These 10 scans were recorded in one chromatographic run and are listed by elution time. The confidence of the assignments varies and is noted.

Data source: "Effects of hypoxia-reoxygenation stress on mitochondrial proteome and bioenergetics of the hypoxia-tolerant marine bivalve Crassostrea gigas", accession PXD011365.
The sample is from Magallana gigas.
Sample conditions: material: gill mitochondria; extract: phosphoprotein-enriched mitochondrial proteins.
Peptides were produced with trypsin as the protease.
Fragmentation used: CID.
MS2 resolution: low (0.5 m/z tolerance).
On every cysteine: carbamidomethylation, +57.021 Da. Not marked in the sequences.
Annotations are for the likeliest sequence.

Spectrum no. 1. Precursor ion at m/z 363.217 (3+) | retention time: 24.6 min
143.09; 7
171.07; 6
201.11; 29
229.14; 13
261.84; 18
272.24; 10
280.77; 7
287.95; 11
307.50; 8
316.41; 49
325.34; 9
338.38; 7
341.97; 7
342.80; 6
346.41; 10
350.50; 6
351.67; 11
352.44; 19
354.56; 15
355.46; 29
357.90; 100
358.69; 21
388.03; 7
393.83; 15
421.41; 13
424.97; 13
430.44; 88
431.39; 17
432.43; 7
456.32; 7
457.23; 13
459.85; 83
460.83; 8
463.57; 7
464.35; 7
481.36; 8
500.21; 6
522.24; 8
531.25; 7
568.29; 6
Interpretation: unknown

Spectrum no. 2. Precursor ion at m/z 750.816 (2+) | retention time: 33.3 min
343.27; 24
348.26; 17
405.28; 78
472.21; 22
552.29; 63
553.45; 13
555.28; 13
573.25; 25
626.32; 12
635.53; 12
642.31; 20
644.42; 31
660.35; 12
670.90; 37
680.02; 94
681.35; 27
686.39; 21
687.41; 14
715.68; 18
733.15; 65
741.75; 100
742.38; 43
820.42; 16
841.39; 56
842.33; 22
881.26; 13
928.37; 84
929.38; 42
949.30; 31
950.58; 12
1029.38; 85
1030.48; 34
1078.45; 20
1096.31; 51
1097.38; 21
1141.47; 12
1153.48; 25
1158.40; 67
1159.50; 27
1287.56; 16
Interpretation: none found

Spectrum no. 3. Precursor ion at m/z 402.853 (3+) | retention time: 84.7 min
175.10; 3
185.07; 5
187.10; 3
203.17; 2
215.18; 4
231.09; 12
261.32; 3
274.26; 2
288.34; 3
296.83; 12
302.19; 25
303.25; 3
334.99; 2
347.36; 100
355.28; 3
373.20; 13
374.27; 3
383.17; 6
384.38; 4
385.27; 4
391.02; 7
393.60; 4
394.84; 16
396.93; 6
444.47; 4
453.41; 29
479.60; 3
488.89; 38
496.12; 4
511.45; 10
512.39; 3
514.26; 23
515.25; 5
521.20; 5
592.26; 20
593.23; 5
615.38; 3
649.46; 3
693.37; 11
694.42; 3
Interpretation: unknown

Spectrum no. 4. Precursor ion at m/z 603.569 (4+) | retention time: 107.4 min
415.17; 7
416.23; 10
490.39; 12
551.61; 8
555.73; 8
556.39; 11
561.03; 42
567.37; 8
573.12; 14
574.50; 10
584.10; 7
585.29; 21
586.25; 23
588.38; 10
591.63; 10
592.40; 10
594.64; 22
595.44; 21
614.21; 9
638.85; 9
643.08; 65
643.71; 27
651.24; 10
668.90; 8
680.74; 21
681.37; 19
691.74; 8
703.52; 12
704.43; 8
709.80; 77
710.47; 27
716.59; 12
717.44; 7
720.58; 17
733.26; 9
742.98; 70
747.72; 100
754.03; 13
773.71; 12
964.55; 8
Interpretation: unknown

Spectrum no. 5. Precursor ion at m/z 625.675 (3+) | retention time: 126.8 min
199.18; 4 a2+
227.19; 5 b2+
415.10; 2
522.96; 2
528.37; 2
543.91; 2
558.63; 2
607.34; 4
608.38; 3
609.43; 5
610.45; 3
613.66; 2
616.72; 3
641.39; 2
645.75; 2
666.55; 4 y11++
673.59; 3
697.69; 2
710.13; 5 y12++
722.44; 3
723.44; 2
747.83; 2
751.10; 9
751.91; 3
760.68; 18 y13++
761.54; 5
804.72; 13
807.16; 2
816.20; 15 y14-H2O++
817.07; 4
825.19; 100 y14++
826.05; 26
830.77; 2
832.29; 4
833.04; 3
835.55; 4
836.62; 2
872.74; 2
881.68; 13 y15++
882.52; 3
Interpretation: ILETSLENLDLDPFKK
Posterior probability: 0.90
Also possible: none

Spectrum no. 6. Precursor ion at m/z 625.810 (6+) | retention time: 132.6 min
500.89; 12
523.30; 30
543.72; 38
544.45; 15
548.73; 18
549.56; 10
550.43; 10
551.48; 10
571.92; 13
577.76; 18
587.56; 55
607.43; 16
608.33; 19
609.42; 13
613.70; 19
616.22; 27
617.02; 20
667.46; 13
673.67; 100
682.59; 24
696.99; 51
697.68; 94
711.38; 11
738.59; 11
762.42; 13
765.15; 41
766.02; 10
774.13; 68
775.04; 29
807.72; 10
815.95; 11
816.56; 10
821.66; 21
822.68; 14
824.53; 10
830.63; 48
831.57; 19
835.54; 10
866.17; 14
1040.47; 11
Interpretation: unidentified

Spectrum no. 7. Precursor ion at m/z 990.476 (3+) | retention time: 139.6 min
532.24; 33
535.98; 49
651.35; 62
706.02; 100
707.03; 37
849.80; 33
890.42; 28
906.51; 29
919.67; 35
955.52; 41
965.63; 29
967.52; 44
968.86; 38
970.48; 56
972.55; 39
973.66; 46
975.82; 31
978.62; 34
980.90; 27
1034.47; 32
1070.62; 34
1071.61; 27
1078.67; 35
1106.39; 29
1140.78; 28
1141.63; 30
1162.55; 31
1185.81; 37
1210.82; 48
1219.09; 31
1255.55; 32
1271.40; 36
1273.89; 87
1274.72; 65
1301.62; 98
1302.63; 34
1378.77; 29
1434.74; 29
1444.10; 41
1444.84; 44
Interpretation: unknown

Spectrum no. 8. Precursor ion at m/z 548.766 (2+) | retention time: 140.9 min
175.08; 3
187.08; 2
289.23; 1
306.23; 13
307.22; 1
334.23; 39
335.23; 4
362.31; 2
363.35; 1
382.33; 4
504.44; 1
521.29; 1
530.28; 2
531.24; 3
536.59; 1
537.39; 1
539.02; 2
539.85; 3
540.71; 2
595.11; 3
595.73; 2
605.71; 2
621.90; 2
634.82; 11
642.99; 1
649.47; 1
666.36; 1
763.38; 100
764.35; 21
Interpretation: unassigned

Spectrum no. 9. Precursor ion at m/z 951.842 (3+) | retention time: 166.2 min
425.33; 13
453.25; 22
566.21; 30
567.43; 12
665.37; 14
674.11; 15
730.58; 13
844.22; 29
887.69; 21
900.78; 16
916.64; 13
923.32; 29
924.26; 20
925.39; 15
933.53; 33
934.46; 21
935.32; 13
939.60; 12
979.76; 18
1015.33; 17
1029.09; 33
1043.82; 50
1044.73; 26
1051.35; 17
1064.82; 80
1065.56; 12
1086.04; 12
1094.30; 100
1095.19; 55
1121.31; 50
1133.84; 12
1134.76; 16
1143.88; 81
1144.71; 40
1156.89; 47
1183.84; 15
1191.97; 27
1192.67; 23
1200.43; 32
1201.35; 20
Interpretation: no confident match

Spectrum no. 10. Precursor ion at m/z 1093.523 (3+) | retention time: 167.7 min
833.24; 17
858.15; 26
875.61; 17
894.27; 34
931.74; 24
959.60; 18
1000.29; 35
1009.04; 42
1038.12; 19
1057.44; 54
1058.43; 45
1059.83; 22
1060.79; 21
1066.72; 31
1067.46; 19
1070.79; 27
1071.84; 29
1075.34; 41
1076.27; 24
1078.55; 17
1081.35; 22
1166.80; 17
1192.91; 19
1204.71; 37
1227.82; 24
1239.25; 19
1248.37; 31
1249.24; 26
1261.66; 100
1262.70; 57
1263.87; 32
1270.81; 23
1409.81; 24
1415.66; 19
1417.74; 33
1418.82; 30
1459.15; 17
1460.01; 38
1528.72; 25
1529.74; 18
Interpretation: unknown